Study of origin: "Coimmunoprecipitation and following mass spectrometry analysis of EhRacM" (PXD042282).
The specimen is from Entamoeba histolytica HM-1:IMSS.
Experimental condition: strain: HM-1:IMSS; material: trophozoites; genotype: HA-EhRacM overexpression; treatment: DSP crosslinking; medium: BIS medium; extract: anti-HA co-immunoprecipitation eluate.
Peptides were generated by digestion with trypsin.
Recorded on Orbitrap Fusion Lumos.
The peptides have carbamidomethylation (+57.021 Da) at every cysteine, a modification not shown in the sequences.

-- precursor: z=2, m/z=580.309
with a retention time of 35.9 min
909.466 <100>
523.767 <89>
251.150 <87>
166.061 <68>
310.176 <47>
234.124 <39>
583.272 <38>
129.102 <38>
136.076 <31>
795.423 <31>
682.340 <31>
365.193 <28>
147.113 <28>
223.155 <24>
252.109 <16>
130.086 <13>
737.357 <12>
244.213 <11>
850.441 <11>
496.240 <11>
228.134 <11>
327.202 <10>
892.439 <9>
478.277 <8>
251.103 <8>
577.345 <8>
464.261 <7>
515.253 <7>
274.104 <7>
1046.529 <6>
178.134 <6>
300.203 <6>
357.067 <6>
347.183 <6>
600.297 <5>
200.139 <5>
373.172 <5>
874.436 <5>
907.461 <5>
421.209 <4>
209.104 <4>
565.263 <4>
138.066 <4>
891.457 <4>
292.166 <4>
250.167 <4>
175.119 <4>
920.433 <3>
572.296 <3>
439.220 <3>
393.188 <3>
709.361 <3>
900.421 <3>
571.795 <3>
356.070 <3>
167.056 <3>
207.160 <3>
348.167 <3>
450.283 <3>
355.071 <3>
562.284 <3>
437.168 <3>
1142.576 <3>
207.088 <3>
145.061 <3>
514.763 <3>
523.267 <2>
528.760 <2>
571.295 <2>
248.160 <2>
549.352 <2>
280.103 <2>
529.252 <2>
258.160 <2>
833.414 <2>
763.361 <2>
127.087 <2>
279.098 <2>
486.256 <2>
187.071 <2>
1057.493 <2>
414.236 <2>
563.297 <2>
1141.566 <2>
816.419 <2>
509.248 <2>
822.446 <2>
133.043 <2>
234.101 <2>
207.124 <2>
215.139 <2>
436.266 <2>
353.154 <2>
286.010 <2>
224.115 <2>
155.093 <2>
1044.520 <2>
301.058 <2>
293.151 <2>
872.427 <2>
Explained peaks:
909.466  y8
523.767  y9++
251.150  b2
310.176  y2
583.272  y5
129.102  y1-H2O
136.076  imm. Y
795.423  y7
682.340  y6
365.193  b3
147.113  y1
223.155  a2
252.109  internal HN
130.086  y1-NH3
850.441  b8
496.240  y4
228.134  internal NL
327.202  internal NLV
892.439  y8-NH3
478.277  b4
577.345  b5
464.261  internal HNLV
515.253  y9-NH3++
274.104  internal SGE
1046.529  y9
347.183  b3-H2O
200.139  internal NL-CO
373.172  internal VSGE
421.209  y3-H2O
565.263  y5-H2O
891.457  y8-H2O
292.166  y2-H2O
572.296  precursor-NH3++ M+1
439.220  y3
571.795  precursor-NH3++
348.167  b3-NH3
450.283  a4
437.168  internal SGEY
145.061  internal SG
514.763  y9-H2O++
549.352  a5
833.414  b8-NH3
187.071  internal GE
414.236  internal NLVS
822.446  a8
224.115  internal HN-CO
293.151  y2-NH3
Possible peptides: {"IHNLVSGEYK": "firm, 99%"}
Modifications: none
Elemental formula: C52H82N14O16
Bond coverage: 9 of 9
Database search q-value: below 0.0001
Observed mass: 1158.603 Da